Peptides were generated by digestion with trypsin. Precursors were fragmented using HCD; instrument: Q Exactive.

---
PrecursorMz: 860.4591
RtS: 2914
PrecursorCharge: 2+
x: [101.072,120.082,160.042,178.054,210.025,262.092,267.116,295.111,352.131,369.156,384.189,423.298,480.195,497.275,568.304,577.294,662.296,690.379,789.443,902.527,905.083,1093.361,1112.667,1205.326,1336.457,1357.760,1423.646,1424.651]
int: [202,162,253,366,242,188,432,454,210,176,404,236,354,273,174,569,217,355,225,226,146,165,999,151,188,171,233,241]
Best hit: M[Oxidation]FGQQPILVLSQNTK (80%); MYGQQPILVLSQNTK (15%)
The evidence is split between these peptides.
Interpreted peaks for the first candidate: 101.072 [immonium Q], 120.082 [immonium F], 267.116 [a2+], 295.111 [b2+], 352.131 [b3+], 423.298 [internal-PILV], 480.195 [b4+], 577.294 [y5+], 690.379 [y6+], 789.443 [y7+], 902.527 [y8+], 1112.667 [y10+]